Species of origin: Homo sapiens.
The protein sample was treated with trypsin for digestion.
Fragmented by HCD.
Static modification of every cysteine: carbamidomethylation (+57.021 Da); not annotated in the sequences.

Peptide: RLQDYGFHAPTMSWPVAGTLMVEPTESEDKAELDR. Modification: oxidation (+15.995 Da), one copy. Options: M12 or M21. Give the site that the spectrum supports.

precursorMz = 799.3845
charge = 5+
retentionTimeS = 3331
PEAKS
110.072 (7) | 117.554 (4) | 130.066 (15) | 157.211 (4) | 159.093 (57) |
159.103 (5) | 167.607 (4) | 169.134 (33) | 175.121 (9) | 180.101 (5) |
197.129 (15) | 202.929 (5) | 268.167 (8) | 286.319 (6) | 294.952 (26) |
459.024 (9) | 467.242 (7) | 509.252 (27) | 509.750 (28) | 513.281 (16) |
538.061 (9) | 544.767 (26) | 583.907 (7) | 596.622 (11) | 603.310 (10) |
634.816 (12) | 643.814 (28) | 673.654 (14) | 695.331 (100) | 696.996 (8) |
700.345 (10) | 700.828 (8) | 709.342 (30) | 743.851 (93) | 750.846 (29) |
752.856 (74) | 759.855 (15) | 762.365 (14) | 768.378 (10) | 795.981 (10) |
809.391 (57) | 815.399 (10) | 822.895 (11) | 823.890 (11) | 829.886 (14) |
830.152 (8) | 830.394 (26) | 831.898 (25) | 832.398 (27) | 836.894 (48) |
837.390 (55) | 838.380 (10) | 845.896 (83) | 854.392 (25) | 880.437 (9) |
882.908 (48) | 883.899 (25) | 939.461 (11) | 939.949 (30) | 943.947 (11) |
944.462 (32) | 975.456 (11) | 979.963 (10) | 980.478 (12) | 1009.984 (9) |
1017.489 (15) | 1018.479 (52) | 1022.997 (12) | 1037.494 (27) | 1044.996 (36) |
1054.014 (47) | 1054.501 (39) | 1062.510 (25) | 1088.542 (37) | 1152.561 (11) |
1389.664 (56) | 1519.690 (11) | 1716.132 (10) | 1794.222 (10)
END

It sits on M21: RLQDYGFHAPTMSWPVAGTLM[Oxidation]VEPTESEDKAELDR. The ion evidence from b13++ at 752.856, b14++ at 845.896 and y18++ at 1018.479 matches a modified M21 and not a modification on M12.

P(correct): 99%
Annotation:
175.12,y1
603.31,y5
975.46,y8
1062.51,y9
1389.66,y12
695.33,y12++
759.86,y13++
809.39,y14++
882.91,y15++
939.46,y16++
1018.48,y18++
1054.01,y19++
768.38,y21+++
830.39,y22+++
513.28,b4
880.44,b7
1017.49,b8
509.25,b8++
1088.54,b9
544.77,b9++
643.81,b11++
709.34,b12++
752.86,b13++
845.90,b14++
596.62,b15+++
943.95,b16++
750.85,y13-H2O++
1009.98,y18-NH3++
1045.00,y19-H2O++
634.82,b11-H2O++
700.35,b12-H2O++
700.83,b12-NH3++
743.85,b13-H2O++
836.89,b14-H2O++
837.39,b14-NH3++
795.98,parent-NH3^5
169.13,int. PV-CO
197.13,int. PV
268.17,int. PVA
110.07,immonium H
159.09,immonium W
509.75,b8++ iso1